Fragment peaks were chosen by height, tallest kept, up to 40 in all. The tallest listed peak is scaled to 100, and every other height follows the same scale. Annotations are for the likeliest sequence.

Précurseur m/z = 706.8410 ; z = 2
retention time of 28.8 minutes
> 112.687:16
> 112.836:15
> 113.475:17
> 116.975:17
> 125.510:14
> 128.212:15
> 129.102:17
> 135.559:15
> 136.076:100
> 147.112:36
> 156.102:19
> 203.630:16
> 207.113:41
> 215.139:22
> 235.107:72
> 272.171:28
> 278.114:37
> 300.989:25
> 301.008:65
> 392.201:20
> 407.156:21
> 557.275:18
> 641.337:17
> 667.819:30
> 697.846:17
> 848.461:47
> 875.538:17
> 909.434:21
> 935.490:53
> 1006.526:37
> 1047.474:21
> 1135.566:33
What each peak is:
272.171	y2
848.461	y7
935.490	y8
1006.526	y9
1135.566	y10
278.114	b2
407.156	b3
697.846	parent-H2O++
136.076	imm. Y
Best match: YNEASGGK[Lactyl]YVPR
Match confidence: tentative, 40%
Measured neutral mass: 1411.667 Da

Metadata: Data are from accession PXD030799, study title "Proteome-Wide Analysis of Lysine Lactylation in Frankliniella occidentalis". Taxonomy: Frankliniella sp. BIOUG14947-G11. Experimental condition: material: whole insect; extract: anti-lactyllysine immunoaffinity enrichment. Digestion enzyme: trypsin. The instrument was Q Exactive HF, and the fragmentation method was HCD.